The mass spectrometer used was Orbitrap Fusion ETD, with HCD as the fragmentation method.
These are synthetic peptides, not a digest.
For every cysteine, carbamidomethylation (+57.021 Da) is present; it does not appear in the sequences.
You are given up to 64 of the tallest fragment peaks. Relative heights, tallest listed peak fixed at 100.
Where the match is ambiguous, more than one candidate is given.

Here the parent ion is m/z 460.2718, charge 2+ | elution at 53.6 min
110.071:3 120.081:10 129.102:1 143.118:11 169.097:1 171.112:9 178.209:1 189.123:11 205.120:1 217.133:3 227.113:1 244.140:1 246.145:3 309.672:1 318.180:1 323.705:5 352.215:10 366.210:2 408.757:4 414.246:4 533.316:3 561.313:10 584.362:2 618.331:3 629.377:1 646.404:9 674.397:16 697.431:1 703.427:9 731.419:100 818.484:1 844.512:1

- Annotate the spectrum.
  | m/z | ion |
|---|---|
| 189.12 | y2 |
| 246.15 | y3 |
| 244.14 | b2 |
| 414.25 | b4 |
| 561.31 | b5 |
| 674.40 | b6 |
| 731.42 | b7 |
| 366.21 | b7^2+ |
| 171.11 | y2-H2O |
| 227.11 | b2-NH3 |
| 533.32 | a5 |
| 646.40 | a6 |
| 703.43 | a7 |
| 318.18 | internal LGF |
| 120.08 | F immonium |

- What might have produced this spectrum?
  SRLGFLGLG
Confidence: 99%

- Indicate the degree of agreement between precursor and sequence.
  The m/z should be 460.2716 in theory, so the error is +0.4 ppm.

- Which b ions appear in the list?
  b2, b4, b5, b6 and b7.

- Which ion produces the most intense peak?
  The ion b7 gives the peak at m/z 731.419; it corresponds to the first 7 residues (SRLGFLG), charge 1+.

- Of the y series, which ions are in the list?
  y2 and y3.